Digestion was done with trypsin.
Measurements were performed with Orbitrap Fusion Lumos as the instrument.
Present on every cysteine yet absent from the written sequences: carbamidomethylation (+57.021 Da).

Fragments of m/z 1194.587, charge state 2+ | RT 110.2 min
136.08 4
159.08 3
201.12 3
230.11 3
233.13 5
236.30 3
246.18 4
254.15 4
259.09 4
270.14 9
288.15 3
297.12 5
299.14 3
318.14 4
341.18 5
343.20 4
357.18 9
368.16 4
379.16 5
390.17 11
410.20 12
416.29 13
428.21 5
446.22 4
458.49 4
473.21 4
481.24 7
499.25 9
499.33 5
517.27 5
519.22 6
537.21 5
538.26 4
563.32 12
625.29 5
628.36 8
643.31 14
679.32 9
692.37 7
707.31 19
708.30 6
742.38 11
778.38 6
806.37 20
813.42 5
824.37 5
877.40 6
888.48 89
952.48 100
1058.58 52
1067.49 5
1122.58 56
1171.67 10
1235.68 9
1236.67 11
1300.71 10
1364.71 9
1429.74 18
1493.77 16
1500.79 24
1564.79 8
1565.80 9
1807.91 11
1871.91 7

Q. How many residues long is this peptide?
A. The peptide is 23 residues long.

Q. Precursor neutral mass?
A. 2387.159 Da, from (m/z − 1.00728) × 2.

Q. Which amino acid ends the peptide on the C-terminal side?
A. Lysine, symbol K.

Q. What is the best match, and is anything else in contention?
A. SSLSAASGYAEEIGLPYEM[Oxidation]GLVK (prob. 0.99)

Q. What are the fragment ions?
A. 136.08 = Y immonium; 159.08 = internal SA; 201.12 = internal SL; 230.11 = internal SAA; 246.18 = y2; 259.09 = internal EE; 270.14 = b3-H2O; 288.15 = b3; 357.18 = b4-H2O; 379.16 = internal ASGY; 390.17 = internal PYE; 416.29 = y4; 428.21 = b5-H2O; 446.22 = b5; 499.25 = b6-H2O; 499.33 = y5-CH4SO; 517.27 = b6; 563.32 = y5; 628.36 = y6-CH4SO; 643.31 = b8-H2O; 692.37 = y6; 707.31 = internal PYEM[Oxidation]GL; 806.37 = b9-H2O; 824.37 = b9; 877.40 = b10-H2O; 888.48 = y8-CH4SO; 952.48 = y8; 1058.58 = y10-CH4SO; 1122.58 = y10; 1171.67 = y11-CH4SO; 1235.68 = y11; 1300.71 = y12-CH4SO; 1364.71 = y12; 1493.77 = y13; 1500.79 = y14-CH4SO; 1564.79 = y14; 1565.80 = y14 iso1; 1807.91 = y17-CH4SO; 1871.91 = y17

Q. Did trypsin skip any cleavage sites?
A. Zero missed sites.

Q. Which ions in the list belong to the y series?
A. y2, y4, y5, y6, y8, y10, y11, y12, y13, y14 and y17.

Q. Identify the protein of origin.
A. Amidophosphoribosyltransferase (purF, P65831), residues 294 to 316.

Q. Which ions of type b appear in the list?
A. b3, b5, b6 and b9.